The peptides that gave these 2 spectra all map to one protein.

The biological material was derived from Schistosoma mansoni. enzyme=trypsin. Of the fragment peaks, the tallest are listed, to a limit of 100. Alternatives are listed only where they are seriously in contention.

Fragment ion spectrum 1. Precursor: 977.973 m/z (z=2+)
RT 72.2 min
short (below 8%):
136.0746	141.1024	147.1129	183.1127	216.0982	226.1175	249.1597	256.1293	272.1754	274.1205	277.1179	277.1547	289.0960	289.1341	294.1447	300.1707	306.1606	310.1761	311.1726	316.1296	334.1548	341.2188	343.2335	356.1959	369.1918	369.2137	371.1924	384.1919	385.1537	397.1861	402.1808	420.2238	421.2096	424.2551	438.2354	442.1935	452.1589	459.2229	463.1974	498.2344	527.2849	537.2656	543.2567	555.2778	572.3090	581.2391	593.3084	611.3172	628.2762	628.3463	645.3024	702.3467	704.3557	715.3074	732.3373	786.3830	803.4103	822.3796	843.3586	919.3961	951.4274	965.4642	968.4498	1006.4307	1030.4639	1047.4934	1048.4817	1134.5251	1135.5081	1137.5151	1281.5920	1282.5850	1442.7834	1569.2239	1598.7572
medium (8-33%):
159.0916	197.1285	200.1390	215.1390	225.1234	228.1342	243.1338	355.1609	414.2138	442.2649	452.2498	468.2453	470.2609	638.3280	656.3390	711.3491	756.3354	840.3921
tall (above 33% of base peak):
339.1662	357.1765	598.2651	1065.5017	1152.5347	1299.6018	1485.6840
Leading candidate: EINLWFSPQELC[Carbamidomethyl]QYK - confident
Matched peaks: 147.1129 y1 | 310.1761 y2 | 438.2354 y3 | 598.2651 y4 | 711.3491 y5 | 840.3921 y6 | 968.4498 y7 | 1065.5017 y8 | 1152.5347 y9 | 1299.6018 y10 | 1485.6840 y11 | 1598.7572 y12 | 243.1338 b2 | 357.1765 b3 | 470.2609 b4 | 656.3390 b5 | 803.4103 b6 | 420.2238 y3-H2O | 421.2096 y3-NH3 | 581.2391 y4-NH3 | 822.3796 y6-H2O | 951.4274 y7-NH3 | 1047.4934 y8-H2O | 1048.4817 y8-NH3 | 1134.5251 y9-H2O | 1135.5081 y9-NH3 | 1281.5920 y10-H2O | 1282.5850 y10-NH3 | 225.1234 b2-H2O | 339.1662 b3-H2O | 452.2498 b4-H2O | 638.3280 b5-H2O | 786.3830 b6-NH3 | 215.1390 a2 | 442.2649 a4 | 628.3463 a5 | 200.1390 int(IN-CO) | 226.1175 int(PQ) | 228.1342 int(IN) | 272.1754 int(LW-CO) | 274.1205 int(LC[Carbamidomethyl]) | 289.0960 int(C[Carbamidomethyl]Q) | 300.1707 int(LW) | 306.1606 int(WF-CO) | 334.1548 int(WF) | 341.2188 int(INL) | 355.1609 int(PQE) | 371.1924 int(QEL) | 402.1808 int(LC[Carbamidomethyl]Q) | 414.2138 int(NLW) | 442.1935 int(SPQE) | 452.1589 int(C[Carbamidomethyl]QY) | 468.2453 int(PQEL) | 628.2762 int(PQELC[Carbamidomethyl]) | 756.3354 int(PQELC[Carbamidomethyl]Q) | 136.0746 Imm-Y | 159.0916 Imm-W

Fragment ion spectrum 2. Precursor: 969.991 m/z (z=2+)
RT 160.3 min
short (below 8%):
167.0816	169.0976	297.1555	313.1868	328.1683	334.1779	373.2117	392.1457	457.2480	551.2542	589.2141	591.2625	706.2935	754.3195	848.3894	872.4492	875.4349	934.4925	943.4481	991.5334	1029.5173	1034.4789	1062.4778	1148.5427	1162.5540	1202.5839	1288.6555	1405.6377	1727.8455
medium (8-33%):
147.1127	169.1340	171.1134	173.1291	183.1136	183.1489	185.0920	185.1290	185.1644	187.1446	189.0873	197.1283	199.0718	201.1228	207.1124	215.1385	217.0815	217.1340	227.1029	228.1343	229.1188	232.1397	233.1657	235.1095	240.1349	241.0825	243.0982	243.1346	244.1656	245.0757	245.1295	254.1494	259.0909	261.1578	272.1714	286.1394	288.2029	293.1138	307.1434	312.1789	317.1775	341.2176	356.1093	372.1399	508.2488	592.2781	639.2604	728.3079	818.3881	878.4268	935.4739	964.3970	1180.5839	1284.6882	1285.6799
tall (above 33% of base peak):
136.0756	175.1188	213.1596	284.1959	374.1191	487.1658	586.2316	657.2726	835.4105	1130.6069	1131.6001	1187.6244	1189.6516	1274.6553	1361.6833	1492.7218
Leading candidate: LVAYMSSGPVVPMVFEGR - confident
Matched peaks: 175.1188 y1 | 232.1397 y2 | 508.2488 y4 | 835.4105 y7 | 1130.6069 y10 | 1187.6244 y11 | 1274.6553 y12 | 1361.6833 y13 | 1492.7218 y14 | 213.1596 b2 | 284.1959 b3 | 818.3881 y7-NH3 | 185.1644 a2 | 254.1494 int(GPV) | 328.1683 int(VPM) | 334.1779 int(VAY) | 136.0756 Imm-Y

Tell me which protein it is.
Nucleoside diphosphate kinase (Smp_092750, A0A3Q0KJ78).

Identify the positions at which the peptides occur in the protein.
LVAYMSSGPVVPMVFEGR (55-72), EINLWFSPQELCQYK (120-134).

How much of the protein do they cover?
33 of the 143 residues, or 23%.